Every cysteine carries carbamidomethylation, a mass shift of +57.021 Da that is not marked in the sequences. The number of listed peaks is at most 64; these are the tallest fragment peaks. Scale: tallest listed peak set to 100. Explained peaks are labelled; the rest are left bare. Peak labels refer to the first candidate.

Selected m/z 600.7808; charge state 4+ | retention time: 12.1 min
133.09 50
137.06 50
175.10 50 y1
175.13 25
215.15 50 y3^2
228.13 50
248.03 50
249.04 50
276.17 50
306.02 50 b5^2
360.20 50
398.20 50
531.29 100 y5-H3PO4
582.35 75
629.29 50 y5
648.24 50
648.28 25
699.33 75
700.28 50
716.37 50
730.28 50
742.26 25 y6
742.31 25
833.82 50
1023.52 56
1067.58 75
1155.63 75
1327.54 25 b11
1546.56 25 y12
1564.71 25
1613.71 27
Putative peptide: RLSSS[+79.9663]SGVFYYFALLISSS[+79.9663]R [10%] or RLS[+79.9663]SSSGVFYYFALLISSS[+79.9663]R [10%] or RLSS[+79.9663]SSGVFYYFALLISSS[+79.9663]R [10%] or RLSSS[+79.9663]SGVFYYFALLIS[+79.9663]SSR [5%] or other [65%]
Positional isomers that this scan does not fully resolve.

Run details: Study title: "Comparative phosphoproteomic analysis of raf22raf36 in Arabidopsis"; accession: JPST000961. The sample originates from Arabidopsis thaliana. Peptides were produced with trypsin as the protease. Acquisition was done on TripleTOF 5600. Fragment tolerance: 0.5 m/z.